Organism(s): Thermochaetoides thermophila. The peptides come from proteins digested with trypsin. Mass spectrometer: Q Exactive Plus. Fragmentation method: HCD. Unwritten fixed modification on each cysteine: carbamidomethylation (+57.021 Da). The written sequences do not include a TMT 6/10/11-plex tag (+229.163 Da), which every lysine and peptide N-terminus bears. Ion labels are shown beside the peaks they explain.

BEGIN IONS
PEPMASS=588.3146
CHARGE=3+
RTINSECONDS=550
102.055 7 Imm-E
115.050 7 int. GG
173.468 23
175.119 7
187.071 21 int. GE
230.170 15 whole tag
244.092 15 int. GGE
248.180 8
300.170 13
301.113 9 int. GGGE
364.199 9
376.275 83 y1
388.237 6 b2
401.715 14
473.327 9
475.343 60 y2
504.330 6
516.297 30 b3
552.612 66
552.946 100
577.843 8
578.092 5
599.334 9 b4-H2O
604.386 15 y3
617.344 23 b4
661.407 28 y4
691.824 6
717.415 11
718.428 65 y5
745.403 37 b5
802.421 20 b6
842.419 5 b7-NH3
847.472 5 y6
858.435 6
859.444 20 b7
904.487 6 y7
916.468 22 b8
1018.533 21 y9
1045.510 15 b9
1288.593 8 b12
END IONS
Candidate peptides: {"TGQTQGGGEGGEVK": 0.99}
Modifications: only the fixed ones
Elemental formula: C67[13C]8H125N19[15N]2O27
Theoretical neutral mass: 1761.9263 Da
Precursor mass error: -2.4 ppm
Matched intensity: 65%
Cleavages seen: 12 of 13
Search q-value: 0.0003
Protein match: NECAP PHear domain-containing protein (CTHT_0030630, G0S443)
Location: 215-228
Protein's organism: Chaetomium thermophilum
Observed mass: 1761.922 Da
Stretches of unproven order: T1-G2